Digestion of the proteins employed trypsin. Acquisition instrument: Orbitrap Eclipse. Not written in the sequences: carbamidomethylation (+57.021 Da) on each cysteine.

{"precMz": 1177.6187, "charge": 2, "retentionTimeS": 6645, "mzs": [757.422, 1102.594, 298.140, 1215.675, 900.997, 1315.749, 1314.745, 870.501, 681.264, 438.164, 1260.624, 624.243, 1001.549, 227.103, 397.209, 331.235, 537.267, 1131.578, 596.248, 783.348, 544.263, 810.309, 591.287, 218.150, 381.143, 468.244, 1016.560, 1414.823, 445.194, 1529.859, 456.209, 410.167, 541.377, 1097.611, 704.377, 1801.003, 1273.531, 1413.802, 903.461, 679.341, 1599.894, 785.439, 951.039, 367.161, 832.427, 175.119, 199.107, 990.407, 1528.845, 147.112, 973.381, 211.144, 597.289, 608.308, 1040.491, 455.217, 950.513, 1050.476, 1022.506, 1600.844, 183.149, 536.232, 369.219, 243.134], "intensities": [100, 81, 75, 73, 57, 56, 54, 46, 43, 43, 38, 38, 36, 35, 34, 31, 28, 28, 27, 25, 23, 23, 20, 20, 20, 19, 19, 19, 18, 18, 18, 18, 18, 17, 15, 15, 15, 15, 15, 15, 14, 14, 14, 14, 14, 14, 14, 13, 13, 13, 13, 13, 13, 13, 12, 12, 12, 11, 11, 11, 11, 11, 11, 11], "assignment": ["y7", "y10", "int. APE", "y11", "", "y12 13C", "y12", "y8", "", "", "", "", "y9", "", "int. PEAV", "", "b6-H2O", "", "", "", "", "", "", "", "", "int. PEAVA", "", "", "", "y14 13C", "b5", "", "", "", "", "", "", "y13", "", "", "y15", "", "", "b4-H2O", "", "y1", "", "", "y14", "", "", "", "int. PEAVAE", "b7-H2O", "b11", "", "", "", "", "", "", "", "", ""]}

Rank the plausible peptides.
- SAPEAVAEADVVITMLPTGEVVR, probability 99%

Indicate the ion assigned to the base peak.
Assignment for m/z 757.422: y7, i.e. the last 7 residues (PTGEVVR), charge 1+.

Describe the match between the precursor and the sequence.
Since the calculated m/z is 1177.6172, the error works out to +1.2 ppm.

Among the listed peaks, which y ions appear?
y1, y7, y8, y9, y10, y11, y12, y13, y14 and y15.